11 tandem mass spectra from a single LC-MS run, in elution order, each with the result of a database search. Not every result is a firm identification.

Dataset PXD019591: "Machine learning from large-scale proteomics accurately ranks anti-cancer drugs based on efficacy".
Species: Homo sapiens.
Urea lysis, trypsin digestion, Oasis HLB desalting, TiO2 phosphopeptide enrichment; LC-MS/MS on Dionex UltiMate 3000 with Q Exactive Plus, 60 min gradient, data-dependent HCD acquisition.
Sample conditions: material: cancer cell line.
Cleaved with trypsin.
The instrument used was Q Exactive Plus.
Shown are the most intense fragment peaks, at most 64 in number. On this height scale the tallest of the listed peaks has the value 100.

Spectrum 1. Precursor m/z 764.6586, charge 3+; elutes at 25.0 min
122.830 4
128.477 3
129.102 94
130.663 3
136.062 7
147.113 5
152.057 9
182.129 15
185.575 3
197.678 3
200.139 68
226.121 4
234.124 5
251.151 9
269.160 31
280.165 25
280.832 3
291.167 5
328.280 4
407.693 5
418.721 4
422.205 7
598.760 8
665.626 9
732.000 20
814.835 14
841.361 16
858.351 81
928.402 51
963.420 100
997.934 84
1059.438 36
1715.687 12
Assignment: AKS[Phospho]PISSGSGGSHMSGTSSSSGMK (high)
Monoisotopic mass: 2290.9559 Da
Explained intensity: 84%
Taxon: Homo sapiens
Interpreted peaks:
129.10,y1-18
147.11,y1
182.13,b2-18
200.14,b2
269.16,b3-98
422.21,y4
598.76,y12(2+)
732.00,prec-98(3+)
814.84,y18(2+)
858.35,y19(2+)
928.40,y10
963.42,y21(2+)
997.93,y22-98(2+)
1059.44,y11
1715.69,y19

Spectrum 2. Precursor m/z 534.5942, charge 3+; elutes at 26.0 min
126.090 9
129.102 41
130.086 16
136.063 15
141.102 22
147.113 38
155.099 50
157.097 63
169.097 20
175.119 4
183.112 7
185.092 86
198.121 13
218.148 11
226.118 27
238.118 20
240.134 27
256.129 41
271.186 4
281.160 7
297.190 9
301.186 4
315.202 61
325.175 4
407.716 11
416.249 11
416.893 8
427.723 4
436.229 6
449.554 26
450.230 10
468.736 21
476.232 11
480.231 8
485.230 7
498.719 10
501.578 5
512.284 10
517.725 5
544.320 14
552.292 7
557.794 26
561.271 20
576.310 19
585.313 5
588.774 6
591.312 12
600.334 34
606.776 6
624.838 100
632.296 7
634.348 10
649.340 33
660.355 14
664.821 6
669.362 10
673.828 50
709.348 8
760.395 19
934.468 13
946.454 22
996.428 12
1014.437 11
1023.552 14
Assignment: SPAPGAPTRS[Phospho]PSTPAK (high); else SPAPGAPT[Phospho]RSPSTPAK (very low)
The peaks do not settle the modification site.
Monoisotopic mass: 1600.7610 Da
Explained intensity: 63%
Taxon: Homo sapiens
Interpreted peaks for the first candidate:
129.10,y1-18
130.09,y1-17
141.10,int PA-28
147.11,y1
157.10,a2
169.10,int PA
185.09,b2
218.15,y2
226.12,int APG
238.12,b3-18
256.13,b3
297.19,y3-18
315.20,y3
416.25,y4
449.55,y13(3+)
512.28,y10-98(2+)
561.27,y10(2+)
576.31,y12-98(2+)
600.33,y6
624.84,y13-98(2+)
660.36,y14-98(2+)
664.82,y13-18(2+)
669.36,y7-98
673.83,y13(2+)
709.35,y14(2+)
1023.55,y10-98

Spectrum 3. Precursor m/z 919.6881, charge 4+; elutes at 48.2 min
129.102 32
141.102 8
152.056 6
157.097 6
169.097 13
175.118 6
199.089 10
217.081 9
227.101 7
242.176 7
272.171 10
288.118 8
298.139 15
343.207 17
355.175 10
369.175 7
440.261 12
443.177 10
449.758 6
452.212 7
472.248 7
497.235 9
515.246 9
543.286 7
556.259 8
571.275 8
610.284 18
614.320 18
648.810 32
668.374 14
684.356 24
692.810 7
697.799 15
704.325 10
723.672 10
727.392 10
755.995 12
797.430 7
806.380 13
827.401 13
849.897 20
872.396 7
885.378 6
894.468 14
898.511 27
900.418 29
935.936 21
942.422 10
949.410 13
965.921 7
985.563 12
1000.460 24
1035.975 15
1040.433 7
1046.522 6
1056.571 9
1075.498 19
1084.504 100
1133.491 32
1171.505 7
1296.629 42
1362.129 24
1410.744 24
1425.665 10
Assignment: GVSEAAVLKPSEELPAEATSSVEPEKDS[Phospho]GSAAEAPR (low); else GVSEAAVLKPSEELPAEATSSVEPEKDSGS[Phospho]AAEAPR (low)
The peaks do not settle the modification site.
Taxon: Homo sapiens
Interpreted peaks for the first candidate:
129.10,a2
141.10,int PA-28
157.10,b2
169.10,int PA
175.12,y1
217.08,int SE
227.10,int EP
272.17,y2
288.12,int SEA
298.14,int PAE
343.21,y3
369.18,int PAEA
443.18,int PSEE
472.25,y4
497.24,b6-18
515.25,b6
543.29,y5
556.26,int PSEEL
648.81,y13-98(2+)
697.80,y13(2+)
727.39,b8
756.00,y22(3+)
806.38,y16-98(2+)
827.40,y9-98
849.90,y17-98(2+)
900.42,y18-98(2+)
935.94,y19-98(2+)
942.42,y10-98
949.41,y18(2+)
1000.46,y20-98(2+)
1035.98,y21-98(2+)
1040.43,y20-18(2+)
1084.50,y22-98(2+)
1133.49,y22(2+)
1362.13,y27-98(2+)
1410.74,b14
1425.67,y14-98

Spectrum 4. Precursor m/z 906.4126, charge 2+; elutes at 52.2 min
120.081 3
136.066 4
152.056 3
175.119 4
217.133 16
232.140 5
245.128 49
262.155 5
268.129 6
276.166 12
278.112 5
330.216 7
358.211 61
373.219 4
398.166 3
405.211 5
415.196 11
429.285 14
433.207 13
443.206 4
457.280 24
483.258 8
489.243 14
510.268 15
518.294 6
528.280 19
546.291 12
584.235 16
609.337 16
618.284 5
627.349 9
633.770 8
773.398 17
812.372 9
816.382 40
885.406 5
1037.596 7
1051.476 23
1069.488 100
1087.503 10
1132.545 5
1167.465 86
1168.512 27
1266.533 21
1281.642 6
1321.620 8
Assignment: STPFIVPSS[Phospho]PTEQEGR (very high)
Monoisotopic mass: 1810.8139 Da
Explained intensity: 74%
Taxon: Homo sapiens
Interpreted peaks:
120.08,immonium F
175.12,y1
217.13,int PF-28
232.14,y2
245.13,int PF
268.13,b3-18
358.21,int PFI
405.21,a4
415.20,b4-18
433.21,b4
443.21,y8-98(2+)
457.28,int PFIV
489.24,y4
518.29,a5
528.28,b5-18
546.29,b5
584.24,y10(2+)
618.28,y5
627.35,b6-18
633.77,y11(2+)
812.37,y14(2+)
816.38,y7
885.41,y8-98
1069.49,y10-98
1167.47,y10
1266.53,y11
1281.64,y12-98

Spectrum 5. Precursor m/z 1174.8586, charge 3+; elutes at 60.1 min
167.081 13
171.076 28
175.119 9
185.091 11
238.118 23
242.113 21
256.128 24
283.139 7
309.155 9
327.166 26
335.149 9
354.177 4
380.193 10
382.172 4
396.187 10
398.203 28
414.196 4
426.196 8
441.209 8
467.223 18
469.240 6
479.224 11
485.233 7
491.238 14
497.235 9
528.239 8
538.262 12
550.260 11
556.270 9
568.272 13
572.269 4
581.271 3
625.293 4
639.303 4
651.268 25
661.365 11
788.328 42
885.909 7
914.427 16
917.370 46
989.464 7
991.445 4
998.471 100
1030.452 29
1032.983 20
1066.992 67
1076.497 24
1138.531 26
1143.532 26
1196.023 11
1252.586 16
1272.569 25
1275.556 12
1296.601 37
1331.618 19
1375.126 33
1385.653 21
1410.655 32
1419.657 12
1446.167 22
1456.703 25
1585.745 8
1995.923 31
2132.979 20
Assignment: STAPSAAASASASAAASS[Phospho]PAGGGAEALELLEHC[Carbamidomethyl]GVC[Carbamidomethyl]R (high)
Monoisotopic mass: 3521.5552 Da
Explained intensity: 63%
Taxon: Homo sapiens
Interpreted peaks:
167.08,int PS-18
171.08,b2-18
175.12,y1
185.09,int PS
238.12,int APS-18
242.11,b3-18
256.13,int APS
283.14,int PAGG
327.17,int APSA
335.15,y2
380.19,int LEH
398.20,int PSAAA
426.20,b5-18
485.23,int PSAAAS
491.24,y4
497.24,b6-18
568.27,b7-18
572.27,y9(2+)
639.30,b8-18
651.27,y5
788.33,y6
885.91,y16(2+)
914.43,y17(2+)
917.37,y7
989.46,y19-18(2+)
998.47,y19(2+)
1030.45,y8
1032.98,y20-98(2+)
1076.50,y21-98(2+)
1143.53,y9
1272.57,y10
1275.56,y25(2+)
1385.65,y11
1456.70,y12
1585.75,y13
1995.92,y19

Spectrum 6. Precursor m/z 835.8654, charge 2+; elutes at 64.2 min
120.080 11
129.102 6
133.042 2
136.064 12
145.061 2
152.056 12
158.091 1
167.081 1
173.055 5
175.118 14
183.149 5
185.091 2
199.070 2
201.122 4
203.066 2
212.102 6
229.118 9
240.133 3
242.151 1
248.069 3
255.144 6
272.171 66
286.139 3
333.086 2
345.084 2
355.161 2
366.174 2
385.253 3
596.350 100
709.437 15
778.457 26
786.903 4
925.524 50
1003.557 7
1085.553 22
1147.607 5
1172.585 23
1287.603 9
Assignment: GDLDSC[Carbamidomethyl]FS[Phospho]LPNIPR (very high)
Monoisotopic mass: 1669.7171 Da
Explained intensity: 85%
Taxon: Homo sapiens
Interpreted peaks:
120.08,immonium F
133.04,immonium C(cam)
145.06,a2
158.09,y1-17
173.06,b2
175.12,y1
201.12,int DL-28
203.07,int DS
212.10,int PN
229.12,int DL
248.07,int SC[Carbamidomethyl]
255.14,y2-17
272.17,y2
286.14,b3
385.25,y3
596.35,y5
709.44,y6
778.46,y7-98
925.52,y8-98
1085.55,y9-98
1172.59,y10-98
1287.60,y11-98

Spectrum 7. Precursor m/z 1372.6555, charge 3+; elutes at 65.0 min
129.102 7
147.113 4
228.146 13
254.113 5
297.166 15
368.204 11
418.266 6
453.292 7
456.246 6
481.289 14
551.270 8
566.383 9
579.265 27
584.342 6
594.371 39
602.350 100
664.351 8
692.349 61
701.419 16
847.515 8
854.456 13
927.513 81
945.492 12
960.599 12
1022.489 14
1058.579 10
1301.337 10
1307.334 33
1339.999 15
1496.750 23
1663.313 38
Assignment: RAS[Phospho]AILPGVLGSETLSNEVFQES[Phospho]EEEKQPEVPSSLAK (very low); else RAS[Phospho]AILPGVLGS[Phospho]ETLSNEVFQESEEEKQPEVPSSLAK (very low); else RAS[Phospho]AILPGVLGSETLS[Phospho]NEVFQESEEEKQPEVPSSLAK (very low); else RAS[Phospho]AILPGVLGSET[Phospho]LSNEVFQESEEEKQPEVPSSLAK (very low)
The peaks do not settle the modification site.
Taxon: Homo sapiens
Interpreted peaks for the first candidate:
129.10,y1-18
147.11,y1
228.15,b2
297.17,b3-98
368.20,b4-98
418.27,y4
456.25,int PSSLA
481.29,b5-98
551.27,a5
579.27,b5
584.34,y6-18
594.37,b6-98
602.35,y6
664.35,a6
692.35,b6
701.42,y7
847.52,b9-98
927.51,y9
945.49,b9
960.60,b10-98
1022.49,y18-98(2+)
1058.58,b10
1340.00,prec-98(3+)

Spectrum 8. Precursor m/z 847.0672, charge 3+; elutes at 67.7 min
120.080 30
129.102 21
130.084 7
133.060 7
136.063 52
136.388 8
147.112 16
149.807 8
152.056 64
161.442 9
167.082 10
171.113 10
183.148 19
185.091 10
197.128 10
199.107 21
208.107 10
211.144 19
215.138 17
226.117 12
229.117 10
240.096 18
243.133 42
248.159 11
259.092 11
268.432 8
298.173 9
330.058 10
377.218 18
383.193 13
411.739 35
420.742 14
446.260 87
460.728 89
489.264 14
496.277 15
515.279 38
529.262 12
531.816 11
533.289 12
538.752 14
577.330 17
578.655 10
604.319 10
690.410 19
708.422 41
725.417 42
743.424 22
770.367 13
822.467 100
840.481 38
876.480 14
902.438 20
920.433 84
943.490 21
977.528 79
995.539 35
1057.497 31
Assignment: TPSPLVLEGTIEQSS[Phospho]PPLS[Phospho]PTTK (moderate); else TPSPLVLEGTIEQS[Phospho]SPPLS[Phospho]PTTK (very low)
The peaks do not settle the modification site.
Taxon: Homo sapiens
Interpreted peaks for the first candidate:
129.10,y1-18
130.08,y1-17
147.11,y1
167.08,int PS-18
171.11,a2
183.15,int PL-28
185.09,int PS
197.13,int TI-18
199.11,b2
211.14,int PL
215.14,int TI
243.13,int LE
248.16,y2
298.17,int SPL
383.19,b4
411.74,y8-98(2+)
446.26,y4
460.73,y8(2+)
496.28,b5
515.28,y5-98
538.75,y10-98(2+)
577.33,b6-18
690.41,b7-18
708.42,b7
725.42,y7-98
822.47,y8-98
876.48,b9-18
902.44,y8-18
920.43,y8
977.53,b10-18
995.54,b10

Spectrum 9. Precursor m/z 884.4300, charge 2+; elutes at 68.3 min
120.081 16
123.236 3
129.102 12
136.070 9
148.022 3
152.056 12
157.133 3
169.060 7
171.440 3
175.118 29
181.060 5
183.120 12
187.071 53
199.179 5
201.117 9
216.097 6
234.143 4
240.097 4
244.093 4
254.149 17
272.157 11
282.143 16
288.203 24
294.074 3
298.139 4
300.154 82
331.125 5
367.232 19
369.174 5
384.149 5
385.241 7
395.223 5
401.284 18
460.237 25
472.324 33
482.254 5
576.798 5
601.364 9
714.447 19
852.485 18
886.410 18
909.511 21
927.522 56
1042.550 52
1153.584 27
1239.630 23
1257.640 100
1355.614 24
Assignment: EGLISQDGS[Phospho]SLEALLR (low); else EGLISQDGSS[Phospho]LEALLR (low)
The peaks do not settle the modification site.
Taxon: Homo sapiens
Interpreted peaks for the first candidate:
169.06,b2-18
175.12,y1
187.07,b2
216.10,int SQ
244.09,int QD
272.16,a3
282.14,b3-18
288.20,y2
300.15,b3
331.13,int SQD
395.22,b4-18
401.28,y3
472.32,y4
482.25,b5-18
601.36,y5
714.45,y6
927.52,y9-98
1042.55,y10-98
1257.64,y12-98
1355.61,y12

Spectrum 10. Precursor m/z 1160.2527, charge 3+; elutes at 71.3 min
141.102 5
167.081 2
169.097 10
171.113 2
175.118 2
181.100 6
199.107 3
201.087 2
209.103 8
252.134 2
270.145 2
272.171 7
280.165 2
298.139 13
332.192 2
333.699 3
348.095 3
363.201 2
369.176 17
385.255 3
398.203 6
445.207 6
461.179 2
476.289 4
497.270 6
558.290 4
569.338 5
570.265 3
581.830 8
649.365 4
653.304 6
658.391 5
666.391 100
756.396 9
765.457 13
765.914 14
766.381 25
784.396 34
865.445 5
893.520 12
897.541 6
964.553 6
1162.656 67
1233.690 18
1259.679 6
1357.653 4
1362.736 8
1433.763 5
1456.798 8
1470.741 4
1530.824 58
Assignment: HAPTYTIPLS[Phospho]PVLS[Phospho]PTLPAEAPTAQVPPSLPR (high); else HAPTYTIPLS[Phospho]PVLSPT[Phospho]LPAEAPTAQVPPSLPR (very low)
The peaks do not settle the modification site.
Monoisotopic mass: 3477.7350 Da
Explained intensity: 90%
Taxon: Homo sapiens
Interpreted peaks for the first candidate:
141.10,int AP-28
169.10,int AP
171.11,int PT-28
175.12,y1
199.11,int PT
201.09,int AE
209.10,b2
252.13,int APT-18
270.15,int APT
272.17,y2
298.14,int PAE
333.70,y6(2+)
369.18,int PAEA
385.26,y3
398.20,int PTAQ
497.27,int PTAQV
569.34,y5
570.27,b5
581.83,y11(2+)
649.37,y6-17
653.30,b6-18
666.39,y6
756.40,a7
765.46,y7
765.91,y15(2+)
766.38,b7-18
784.40,b7
893.52,y8
964.55,y9
1162.66,y11
1233.69,y12
1259.68,b12-98
1357.65,b12
1362.74,y13
1433.76,y14
1470.74,b13
1530.82,y15

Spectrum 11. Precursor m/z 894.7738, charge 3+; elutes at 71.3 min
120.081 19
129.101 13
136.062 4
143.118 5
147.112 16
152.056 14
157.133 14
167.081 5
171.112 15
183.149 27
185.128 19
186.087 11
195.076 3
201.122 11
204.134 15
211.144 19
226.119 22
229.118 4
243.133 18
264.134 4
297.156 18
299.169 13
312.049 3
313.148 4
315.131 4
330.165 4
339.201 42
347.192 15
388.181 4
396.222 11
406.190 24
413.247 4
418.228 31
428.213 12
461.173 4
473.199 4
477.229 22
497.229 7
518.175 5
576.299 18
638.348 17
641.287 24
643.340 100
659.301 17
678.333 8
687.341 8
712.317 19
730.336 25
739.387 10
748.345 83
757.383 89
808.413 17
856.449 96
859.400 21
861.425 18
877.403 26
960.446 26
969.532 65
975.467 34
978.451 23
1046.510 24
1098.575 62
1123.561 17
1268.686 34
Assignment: S[Phospho]SGTASSVAFTPLQGLEIVNPQAAEK (very low); else SSGTASSVAFT[Phospho]PLQGLEIVNPQAAEK (very low); else SSGTAS[Phospho]SVAFTPLQGLEIVNPQAAEK (very low); else SSGTASS[Phospho]VAFTPLQGLEIVNPQAAEK (very low)
The peaks do not settle the modification site.
Taxon: Homo sapiens
Interpreted peaks for the first candidate:
120.08,immonium F
129.10,y1-18
143.12,int VA-28
147.11,y1
171.11,int VA
183.15,int PL-28
186.09,int QG
211.14,int PL
226.12,int PQ
243.13,int LE
297.16,int PQA
299.17,int LQG
315.13,b4-98
330.17,y3-17
339.20,int PLQ
347.19,y3
396.22,int PLQG
418.23,y4
428.21,int QGLE
473.20,b6-98
638.35,int PLQGLE
643.34,y6
659.30,b8-98
730.34,b9-98
757.38,y7
856.45,y8
877.40,b10-98
969.53,y9
978.45,b11-98
1098.58,y10
1268.69,y12